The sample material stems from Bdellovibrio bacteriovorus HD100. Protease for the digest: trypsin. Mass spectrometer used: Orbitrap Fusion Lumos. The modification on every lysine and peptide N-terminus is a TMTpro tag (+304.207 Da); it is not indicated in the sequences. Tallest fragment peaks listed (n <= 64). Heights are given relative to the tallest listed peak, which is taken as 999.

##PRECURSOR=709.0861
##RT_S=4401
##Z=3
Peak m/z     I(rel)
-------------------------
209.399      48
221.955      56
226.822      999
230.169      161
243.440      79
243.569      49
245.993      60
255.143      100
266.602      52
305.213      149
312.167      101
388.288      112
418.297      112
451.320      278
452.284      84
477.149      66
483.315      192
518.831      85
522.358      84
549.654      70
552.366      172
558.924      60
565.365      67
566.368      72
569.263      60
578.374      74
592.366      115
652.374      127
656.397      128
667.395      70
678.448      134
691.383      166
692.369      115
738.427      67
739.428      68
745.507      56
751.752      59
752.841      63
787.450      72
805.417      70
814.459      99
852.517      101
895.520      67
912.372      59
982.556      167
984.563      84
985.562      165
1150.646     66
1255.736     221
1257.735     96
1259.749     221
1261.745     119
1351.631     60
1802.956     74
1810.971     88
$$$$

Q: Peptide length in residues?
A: It contains 10 residues.

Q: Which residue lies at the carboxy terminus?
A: K = lysine.

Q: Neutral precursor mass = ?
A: 2124.236 Da [(m/z − 1.00728) × 3].

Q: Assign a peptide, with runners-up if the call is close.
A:
  LKDAFQFDTK	high

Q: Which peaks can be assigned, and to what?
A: tag ion 305.213; b1 418.297; y1 451.320; b3(2+) 483.315; b4(2+) 518.831; y2 552.366; b5(2+) 592.366; b6(2+) 656.397; y3 667.395; b8(2+) 787.450; y4 814.459

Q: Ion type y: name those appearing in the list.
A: y1, y2, y3 and y4.

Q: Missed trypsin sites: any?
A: Yes, 1: after K2.

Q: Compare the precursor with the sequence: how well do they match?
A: Theory gives m/z 709.0873; the error is then -1.7 ppm.

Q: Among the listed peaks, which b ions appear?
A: b1, b3, b4, b5, b6 and b8.